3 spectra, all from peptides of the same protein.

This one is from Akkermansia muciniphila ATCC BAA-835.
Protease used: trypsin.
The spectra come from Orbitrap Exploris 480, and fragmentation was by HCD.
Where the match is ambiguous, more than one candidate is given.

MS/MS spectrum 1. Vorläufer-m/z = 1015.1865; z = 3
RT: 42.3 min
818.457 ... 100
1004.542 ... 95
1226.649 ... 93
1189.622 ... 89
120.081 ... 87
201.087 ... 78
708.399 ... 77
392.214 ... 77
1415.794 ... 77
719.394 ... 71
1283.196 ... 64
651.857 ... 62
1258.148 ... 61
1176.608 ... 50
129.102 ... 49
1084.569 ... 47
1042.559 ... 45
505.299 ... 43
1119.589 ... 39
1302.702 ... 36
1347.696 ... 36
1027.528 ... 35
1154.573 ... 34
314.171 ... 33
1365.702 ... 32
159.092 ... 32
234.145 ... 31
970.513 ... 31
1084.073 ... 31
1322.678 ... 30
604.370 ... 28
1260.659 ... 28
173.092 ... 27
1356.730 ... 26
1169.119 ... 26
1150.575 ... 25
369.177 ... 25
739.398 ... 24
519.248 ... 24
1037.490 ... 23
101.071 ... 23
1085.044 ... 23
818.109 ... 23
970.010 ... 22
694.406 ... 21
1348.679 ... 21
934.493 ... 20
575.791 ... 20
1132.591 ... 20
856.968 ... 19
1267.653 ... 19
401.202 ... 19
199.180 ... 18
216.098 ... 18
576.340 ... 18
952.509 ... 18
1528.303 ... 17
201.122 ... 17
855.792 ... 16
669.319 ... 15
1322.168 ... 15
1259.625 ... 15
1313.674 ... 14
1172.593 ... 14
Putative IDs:
1) AELSQYNALDASGSLQKISDNVYTQLSK (90%)
Peak annotations:
818.457 ... 100 n/a
1004.542 ... 95 n/a
1226.649 ... 93 n/a
1189.622 ... 89 n/a
120.081 ... 87 n/a
201.087 ... 78 b2
708.399 ... 77 n/a
392.214 ... 77 n/a
1415.794 ... 77 n/a
719.394 ... 71 n/a
1283.196 ... 64 n/a
651.857 ... 62 n/a
1258.148 ... 61 y23^2
1176.608 ... 50 y22^2
129.102 ... 49 y1-18
1084.569 ... 47 y20^2 M+1
1042.559 ... 45 n/a
505.299 ... 43 n/a
1119.589 ... 39 y21^2
1302.702 ... 36 n/a
1347.696 ... 36 n/a
1027.528 ... 35 y19^2
1154.573 ... 34 y10
314.171 ... 33 b3
1365.702 ... 32 n/a
159.092 ... 32 n/a
234.145 ... 31 y2
970.513 ... 31 y18^2 M+1
1084.073 ... 31 y20^2
1322.678 ... 30 y24^2 M+1
604.370 ... 28 n/a
1260.659 ... 28 n/a
173.092 ... 27 a2
1356.730 ... 26 n/a
1169.119 ... 26 n/a
1150.575 ... 25 n/a
369.177 ... 25 n/a
739.398 ... 24 y6
519.248 ... 24 n/a
1037.490 ... 23 n/a
101.071 ... 23 Imm-Q
1085.044 ... 23 n/a
818.109 ... 23 n/a
970.010 ... 22 y18^2
694.406 ... 21 n/a
1348.679 ... 21 n/a
934.493 ... 20 y17^2
575.791 ... 20 n/a
1132.591 ... 20 n/a
856.968 ... 19 n/a
1267.653 ... 19 y11
401.202 ... 19 b4
199.180 ... 18 n/a
216.098 ... 18 int(ASG)
576.340 ... 18 y5
952.509 ... 18 y8
1528.303 ... 17 n/a
201.122 ... 17 n/a
855.792 ... 16 n/a
669.319 ... 15 n/a
1322.168 ... 15 y24^2
1259.625 ... 15 n/a
1313.674 ... 14 n/a
1172.593 ... 14 n/a
Apparently also in the isolation window: LLKEFRVEASELPAEGAKDPGVDLFSAGQWVDVIGTSK, 4+, precursor 1015.54. Ions: y4 392.214, y5 505.299, y6 604.370, y7 719.394, y9 1004.542, y11 1189.622, y12 1260.659, b11 1302.702, y13 1347.696, b12 1415.794

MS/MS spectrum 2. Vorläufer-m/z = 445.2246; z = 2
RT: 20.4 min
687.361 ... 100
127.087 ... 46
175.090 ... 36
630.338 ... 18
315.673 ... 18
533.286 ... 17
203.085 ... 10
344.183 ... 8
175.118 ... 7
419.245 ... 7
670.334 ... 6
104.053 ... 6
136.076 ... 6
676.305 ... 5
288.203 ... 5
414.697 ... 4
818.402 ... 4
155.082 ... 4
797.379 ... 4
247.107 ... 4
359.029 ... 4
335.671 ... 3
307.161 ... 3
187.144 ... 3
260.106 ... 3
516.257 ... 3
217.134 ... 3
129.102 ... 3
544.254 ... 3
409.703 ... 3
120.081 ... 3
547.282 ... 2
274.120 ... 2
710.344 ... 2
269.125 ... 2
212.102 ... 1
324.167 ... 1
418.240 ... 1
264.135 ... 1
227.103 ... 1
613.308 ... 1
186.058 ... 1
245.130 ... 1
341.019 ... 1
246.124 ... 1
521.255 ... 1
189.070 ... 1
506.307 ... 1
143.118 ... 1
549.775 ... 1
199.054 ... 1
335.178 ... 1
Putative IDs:
1) AMGPNMLR (99%)
Peak annotations:
687.361 ... 100 y6
127.087 ... 46 int(GP-28)
175.090 ... 36 a2
630.338 ... 18 y5
315.673 ... 18 y5^2
533.286 ... 17 y4
203.085 ... 10 b2
344.183 ... 8 y6^2
175.118 ... 7 y1
419.245 ... 7 y3
670.334 ... 6 y6-17
104.053 ... 6 Imm-M
136.076 ... 6 n/a
676.305 ... 5 n/a
288.203 ... 5 y2
414.697 ... 4 n/a
818.402 ... 4 y7
155.082 ... 4 int(GP)
797.379 ... 4 n/a
247.107 ... 4 n/a
359.029 ... 4 n/a
335.671 ... 3 y6-17^2
307.161 ... 3 y5-17^2
187.144 ... 3 n/a
260.106 ... 3 b3
516.257 ... 3 y4-17
217.134 ... 3 n/a
129.102 ... 3 n/a
544.254 ... 3 n/a
409.703 ... 3 y7^2
120.081 ... 3 n/a
547.282 ... 2 n/a
274.120 ... 2 n/a
710.344 ... 2 n/a
269.125 ... 2 int(GPN)
212.102 ... 1 int(PN)
324.167 ... 1 n/a
418.240 ... 1 n/a
264.135 ... 1 n/a
227.103 ... 1 n/a
613.308 ... 1 y5-17
186.058 ... 1 n/a
245.130 ... 1 int(ML)
341.019 ... 1 n/a
246.124 ... 1 n/a
521.255 ... 1 n/a
189.070 ... 1 int(MG)
506.307 ... 1 n/a
143.118 ... 1 n/a
549.775 ... 1 n/a
199.054 ... 1 n/a
335.178 ... 1 n/a
Apparently also in the isolation window: QYPFSYEDRK, 3+, precursor 444.88. Ions: y3 418.240, y4 547.282, y5 710.344, y6 797.379

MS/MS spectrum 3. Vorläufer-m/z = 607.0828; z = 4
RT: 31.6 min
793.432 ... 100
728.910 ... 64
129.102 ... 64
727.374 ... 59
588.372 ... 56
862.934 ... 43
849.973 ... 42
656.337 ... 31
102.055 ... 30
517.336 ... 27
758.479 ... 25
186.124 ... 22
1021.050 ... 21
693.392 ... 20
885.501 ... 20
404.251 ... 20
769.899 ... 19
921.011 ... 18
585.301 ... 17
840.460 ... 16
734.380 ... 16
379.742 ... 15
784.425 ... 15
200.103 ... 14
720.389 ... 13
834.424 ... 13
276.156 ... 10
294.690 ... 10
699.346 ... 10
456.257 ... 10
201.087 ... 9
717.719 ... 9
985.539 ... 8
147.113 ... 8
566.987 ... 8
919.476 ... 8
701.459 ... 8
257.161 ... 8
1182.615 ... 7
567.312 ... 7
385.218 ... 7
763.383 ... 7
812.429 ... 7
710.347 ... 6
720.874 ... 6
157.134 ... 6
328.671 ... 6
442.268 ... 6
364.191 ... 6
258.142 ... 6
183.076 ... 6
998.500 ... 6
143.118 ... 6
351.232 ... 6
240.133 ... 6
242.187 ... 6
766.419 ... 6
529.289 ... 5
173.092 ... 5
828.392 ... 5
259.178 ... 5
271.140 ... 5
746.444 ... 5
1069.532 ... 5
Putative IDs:
1) GKAQAEAALEAARAEAEGLALKEK (99%)
Peak annotations:
793.432 ... 100 y15^2
728.910 ... 64 y14^2
129.102 ... 64 y1-18
727.374 ... 59 b8
588.372 ... 56 y5
862.934 ... 43 b18^2
849.973 ... 42 y16^2
656.337 ... 31 b7
102.055 ... 30 Imm-E
517.336 ... 27 y4
758.479 ... 25 y7
186.124 ... 22 b2
1021.050 ... 21 y20^2
693.392 ... 20 y13^2
885.501 ... 20 n/a
404.251 ... 20 y3
769.899 ... 19 b16^2
921.011 ... 18 y18^2
585.301 ... 17 b6
840.460 ... 16 b9
734.380 ... 16 b15^2
379.742 ... 15 y7^2
784.425 ... 15 y15-18^2
200.103 ... 14 int(AQ)
720.389 ... 13 n/a
834.424 ... 13 b17^2
276.156 ... 10 y2
294.690 ... 10 y5^2
699.346 ... 10 n/a
456.257 ... 10 b5
201.087 ... 9 int(AE)
717.719 ... 9 n/a
985.539 ... 8 y19^2
147.113 ... 8 y1
566.987 ... 8 y16^3
919.476 ... 8 b19^2
701.459 ... 8 y6
257.161 ... 8 b3
1182.615 ... 7 n/a
567.312 ... 7 n/a
385.218 ... 7 b4
763.383 ... 7 n/a
812.429 ... 7 n/a
710.347 ... 6 b8-17
720.874 ... 6 n/a
157.134 ... 6 n/a
328.671 ... 6 b7^2
442.268 ... 6 int(ALKE)
364.191 ... 6 b8^2
258.142 ... 6 y2-18
183.076 ... 6 int(AE-18)
998.500 ... 6 n/a
143.118 ... 6 n/a
351.232 ... 6 y6^2
240.133 ... 6 b3-17
242.187 ... 6 int(LK)
766.419 ... 6 n/a
529.289 ... 5 y15^3
173.092 ... 5 int(AE-28)
828.392 ... 5 n/a
259.178 ... 5 n/a
271.140 ... 5 int(AQA)
746.444 ... 5 n/a
1069.532 ... 5 n/a

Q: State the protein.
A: Band 7 protein (Amuc_1175, B2URB5).

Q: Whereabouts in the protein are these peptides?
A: AELSQYNALDASGSLQKISDNVYTQLSK (162-189), GKAQAEAALEAARAEAEGLALKEK (280-303), AMGPNMLR (304-311).

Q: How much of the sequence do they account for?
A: 60 of its 350 residues (17%).